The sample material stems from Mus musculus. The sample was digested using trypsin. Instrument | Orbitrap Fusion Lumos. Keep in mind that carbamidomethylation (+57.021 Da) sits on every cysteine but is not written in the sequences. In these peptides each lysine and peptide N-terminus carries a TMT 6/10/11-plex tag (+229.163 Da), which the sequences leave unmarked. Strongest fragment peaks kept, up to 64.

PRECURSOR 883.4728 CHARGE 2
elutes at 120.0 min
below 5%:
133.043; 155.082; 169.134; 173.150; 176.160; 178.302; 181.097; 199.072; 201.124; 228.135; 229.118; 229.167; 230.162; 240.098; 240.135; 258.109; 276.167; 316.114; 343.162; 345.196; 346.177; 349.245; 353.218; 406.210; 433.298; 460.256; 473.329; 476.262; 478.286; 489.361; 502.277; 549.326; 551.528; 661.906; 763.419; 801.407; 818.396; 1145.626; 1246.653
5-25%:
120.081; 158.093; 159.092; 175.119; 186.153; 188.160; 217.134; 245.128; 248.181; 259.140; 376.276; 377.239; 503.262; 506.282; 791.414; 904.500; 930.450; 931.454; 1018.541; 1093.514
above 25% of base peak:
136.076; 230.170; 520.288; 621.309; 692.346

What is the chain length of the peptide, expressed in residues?
Residues: 13.

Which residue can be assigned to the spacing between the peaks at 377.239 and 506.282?
The interval measures 129.043 and matches glutamate (E), residue mass 129.043.

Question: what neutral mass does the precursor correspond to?
Using (m/z − 1.00728) × 2, the mass is 1764.931 Da.

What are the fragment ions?
120.081 [imm. F], 158.093 [y1-NH3], 175.119 [y1], 201.124 [int(LD-CO)], 217.134 [int(PF-CO)], 228.135 [int(IN)], 229.118 [int(LD)], 230.170 [intact tag], 245.128 [int(PF)], 259.140 [y2-NH3], 276.167 [y2], 316.114 [int(EDA)], 343.162 [int(NLD)], 346.177 [int(PFT)], 349.245 [a1], 377.239 [b1], 406.210 [y3-NH3], 478.286 [a2], 502.277 [y4-H2O], 503.262 [y4-NH3], 506.282 [b2], 520.288 [y4], 621.309 [b3], 692.346 [b4], 763.419 [a5], 791.414 [b5], 904.500 [b6], 1018.541 [b7], 1145.626 [y10], 1246.653 [b9]

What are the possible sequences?
* FEDAVINLDPFTR, 0.99

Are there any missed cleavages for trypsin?
None.

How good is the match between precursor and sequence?
Taking 883.4697 as the calculated m/z, the error equals +3.5 ppm.

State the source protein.
Vacuolar protein sorting 13D (Vps13d, B1ART2), residues 4025 to 4037.